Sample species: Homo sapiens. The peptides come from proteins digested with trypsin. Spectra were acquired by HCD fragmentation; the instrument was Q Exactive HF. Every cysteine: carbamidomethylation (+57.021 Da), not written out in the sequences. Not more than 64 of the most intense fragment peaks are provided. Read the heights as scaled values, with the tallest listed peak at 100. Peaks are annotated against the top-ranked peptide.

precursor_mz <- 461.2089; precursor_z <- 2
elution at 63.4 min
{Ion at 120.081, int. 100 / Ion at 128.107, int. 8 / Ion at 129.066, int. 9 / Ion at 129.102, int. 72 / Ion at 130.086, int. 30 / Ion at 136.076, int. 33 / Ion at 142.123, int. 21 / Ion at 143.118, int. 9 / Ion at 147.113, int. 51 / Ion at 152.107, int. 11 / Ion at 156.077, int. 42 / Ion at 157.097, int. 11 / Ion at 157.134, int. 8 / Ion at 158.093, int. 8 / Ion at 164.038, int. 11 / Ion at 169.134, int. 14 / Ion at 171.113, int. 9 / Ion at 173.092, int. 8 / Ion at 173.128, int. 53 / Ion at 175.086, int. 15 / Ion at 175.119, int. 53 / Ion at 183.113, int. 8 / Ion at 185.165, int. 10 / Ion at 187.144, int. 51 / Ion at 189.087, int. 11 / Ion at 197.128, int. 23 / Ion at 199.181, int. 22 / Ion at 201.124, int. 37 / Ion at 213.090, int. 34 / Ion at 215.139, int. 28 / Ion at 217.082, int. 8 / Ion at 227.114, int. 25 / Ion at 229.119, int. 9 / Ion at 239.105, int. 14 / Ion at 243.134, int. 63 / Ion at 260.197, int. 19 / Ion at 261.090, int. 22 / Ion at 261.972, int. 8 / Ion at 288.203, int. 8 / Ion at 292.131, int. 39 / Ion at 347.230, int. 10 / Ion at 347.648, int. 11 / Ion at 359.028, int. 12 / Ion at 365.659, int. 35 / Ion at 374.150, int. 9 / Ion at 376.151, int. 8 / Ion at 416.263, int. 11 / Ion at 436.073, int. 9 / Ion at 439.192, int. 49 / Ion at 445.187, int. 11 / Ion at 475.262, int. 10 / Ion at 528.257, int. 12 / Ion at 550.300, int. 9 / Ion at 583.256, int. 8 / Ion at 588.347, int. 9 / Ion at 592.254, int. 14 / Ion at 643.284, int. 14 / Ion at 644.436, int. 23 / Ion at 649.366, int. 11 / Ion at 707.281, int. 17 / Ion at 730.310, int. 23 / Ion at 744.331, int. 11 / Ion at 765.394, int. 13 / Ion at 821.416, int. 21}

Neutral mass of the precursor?
Applying (m/z − 1.00728) × 2 yields 920.403 Da.

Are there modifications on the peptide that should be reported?
Yes, oxidation on M6.

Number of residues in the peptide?
Residues: 8.

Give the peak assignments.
[(156.077, "y1"), (227.114, "y2"), (374.150, "y3"), (445.187, "y4"), (592.254, "y5"), (707.281, "y6"), (215.139, "b2"), (528.257, "y5-CH4SO"), (643.284, "y6-CH4SO"), (744.331, "y7-CH4SO"), (197.128, "b2-H2O"), (187.144, "a2"), (120.081, "immonium F")]

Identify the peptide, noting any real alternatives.
LTDFAM[Oxidation]AH (0.99)

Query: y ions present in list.
y1, y2, y3, y4, y5 and y6.

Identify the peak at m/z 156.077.
At m/z 156.077 the ion is y1, which denotes the last residue (H), charge 1+.

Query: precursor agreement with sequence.
Since the calculated m/z is 461.2104, the error works out to -3.2 ppm.